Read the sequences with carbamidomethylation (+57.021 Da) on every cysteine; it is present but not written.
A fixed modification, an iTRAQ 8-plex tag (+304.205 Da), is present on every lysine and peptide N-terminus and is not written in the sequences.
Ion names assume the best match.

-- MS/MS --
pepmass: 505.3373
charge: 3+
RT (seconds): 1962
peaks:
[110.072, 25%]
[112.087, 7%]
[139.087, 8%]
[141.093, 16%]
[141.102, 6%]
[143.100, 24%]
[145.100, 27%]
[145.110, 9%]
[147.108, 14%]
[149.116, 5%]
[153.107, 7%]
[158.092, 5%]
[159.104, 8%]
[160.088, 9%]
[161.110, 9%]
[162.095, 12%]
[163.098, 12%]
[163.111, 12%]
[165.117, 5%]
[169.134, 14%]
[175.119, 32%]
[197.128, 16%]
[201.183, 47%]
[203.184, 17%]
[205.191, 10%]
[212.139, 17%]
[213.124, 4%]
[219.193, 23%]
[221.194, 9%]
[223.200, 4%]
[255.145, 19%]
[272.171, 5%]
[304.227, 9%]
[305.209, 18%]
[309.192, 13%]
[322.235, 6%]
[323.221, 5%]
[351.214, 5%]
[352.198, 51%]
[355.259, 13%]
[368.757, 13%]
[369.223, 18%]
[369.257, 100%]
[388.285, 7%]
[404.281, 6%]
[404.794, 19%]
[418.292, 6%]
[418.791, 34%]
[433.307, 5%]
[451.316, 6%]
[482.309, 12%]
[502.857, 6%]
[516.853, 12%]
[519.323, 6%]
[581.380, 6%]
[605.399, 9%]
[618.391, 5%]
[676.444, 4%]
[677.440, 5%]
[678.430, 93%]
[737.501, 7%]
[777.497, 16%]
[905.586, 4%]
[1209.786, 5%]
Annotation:
369.257	b1++
678.430	y6+
352.198	y3-NH3+
418.791	b2++
175.119	y1+
255.145	y2-NH3+
369.223	y3+
777.497	y7+
197.128	internal VP
169.134	internal VP-CO
516.853	b4++
482.309	y4+
112.087	imm. R-NH3
737.501	b1+
581.380	y5+
272.171	y2+
351.214	y3-H2O+
158.092	y1-NH3+
Putative peptide: KVPVIPPR
Confidence in the match: confident
Error: -4.3 ppm; Explained intensity: 47%; Cleavages seen: 7 of 7; Observed mass: 1512.990 Da; Order taken from the database: none

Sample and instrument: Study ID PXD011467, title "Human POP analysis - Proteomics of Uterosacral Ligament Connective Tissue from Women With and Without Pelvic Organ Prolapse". Organism(s): Homo sapiens. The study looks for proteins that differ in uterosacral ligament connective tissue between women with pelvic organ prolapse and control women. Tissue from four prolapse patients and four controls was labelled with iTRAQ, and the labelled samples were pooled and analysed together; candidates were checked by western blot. Conditions of this sample: material: uterosacral ligament connective tissue. Enzyme: trypsin. For these measurements the instrument was Q Exactive.